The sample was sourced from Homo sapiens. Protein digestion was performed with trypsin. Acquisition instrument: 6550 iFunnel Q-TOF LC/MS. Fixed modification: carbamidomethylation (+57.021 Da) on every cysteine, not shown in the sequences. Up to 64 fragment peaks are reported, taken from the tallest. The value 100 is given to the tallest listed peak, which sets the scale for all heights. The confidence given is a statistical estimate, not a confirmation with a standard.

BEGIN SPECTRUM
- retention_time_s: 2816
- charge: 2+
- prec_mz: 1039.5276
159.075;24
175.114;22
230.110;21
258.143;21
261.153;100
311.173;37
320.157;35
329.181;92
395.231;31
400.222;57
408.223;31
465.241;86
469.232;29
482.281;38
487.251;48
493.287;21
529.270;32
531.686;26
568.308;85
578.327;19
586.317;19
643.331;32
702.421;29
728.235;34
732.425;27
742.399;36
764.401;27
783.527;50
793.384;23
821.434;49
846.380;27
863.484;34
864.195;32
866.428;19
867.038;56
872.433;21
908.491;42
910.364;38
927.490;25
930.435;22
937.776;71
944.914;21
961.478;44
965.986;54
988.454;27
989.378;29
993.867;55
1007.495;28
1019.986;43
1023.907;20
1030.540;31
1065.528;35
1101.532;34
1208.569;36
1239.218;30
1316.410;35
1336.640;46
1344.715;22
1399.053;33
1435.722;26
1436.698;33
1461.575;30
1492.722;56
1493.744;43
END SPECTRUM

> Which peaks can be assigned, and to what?
y2 +NK: 261.153
y3 +F: 408.223
y4 +G: 465.241
y5 +L: 578.327
y6 +W: 764.401
y7 +G: 821.434
y8 +W: 1007.495
y11 +GSG: 1208.569
y12 +Q: 1336.640
y13 +V: 1435.722
y14 +G: 1492.722
y19^2: 961.478
b2 +(carb)-LT: 258.143
b3 +A: 329.181
b4 +A: 400.222
b5 +S: 487.251
b6 +V: 586.317
b7 +G: 643.331
b8 +V: 742.399
b10 +QG: 927.490
y17-H2O^2: 866.428
b3-H2O: 311.173
b5-H2O: 469.232
b6-H2O: 568.308
parent-H2O^2: 1030.540
int AS: 159.075

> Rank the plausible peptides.
(carb)-LTAASVGVQGSGWGWLGFNK
How sure: 0.90

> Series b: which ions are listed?
b2, b3, b4, b5, b6, b7, b8 and b10.